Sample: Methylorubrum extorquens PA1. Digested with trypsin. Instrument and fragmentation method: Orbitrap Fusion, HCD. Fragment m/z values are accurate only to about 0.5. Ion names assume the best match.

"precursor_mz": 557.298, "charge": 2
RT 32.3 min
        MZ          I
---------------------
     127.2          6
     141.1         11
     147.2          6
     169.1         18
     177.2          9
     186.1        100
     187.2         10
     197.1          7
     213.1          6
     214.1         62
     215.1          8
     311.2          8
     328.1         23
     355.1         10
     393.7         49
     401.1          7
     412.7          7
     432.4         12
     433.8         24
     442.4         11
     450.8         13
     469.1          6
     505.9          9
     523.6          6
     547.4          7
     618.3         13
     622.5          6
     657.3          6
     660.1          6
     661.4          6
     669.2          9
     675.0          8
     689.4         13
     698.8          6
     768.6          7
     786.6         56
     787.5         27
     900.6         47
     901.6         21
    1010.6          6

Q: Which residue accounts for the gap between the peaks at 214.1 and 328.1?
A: The residue mass of asparagine (N) is 114.0, which matches the gap of 114.0.

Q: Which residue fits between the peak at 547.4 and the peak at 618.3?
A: The gap comes to 70.9. The residue that fits is alanine (A), residue mass 71.0.

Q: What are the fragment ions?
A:
147.2	y1
186.1	a2
197.1	b2-NH3
214.1	b2
311.2	b3-NH3
328.1	b3
393.7	y8 2+
432.4	y4
450.8	y9 2+
547.4	y5
618.3	y6
689.4	y7
768.6	y8-H2O
786.6	y8
787.5	y8 M+1
900.6	y9
901.6	y9 M+1

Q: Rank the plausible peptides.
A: NVNPAADVSVK, 99%

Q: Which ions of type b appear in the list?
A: b2 and b3.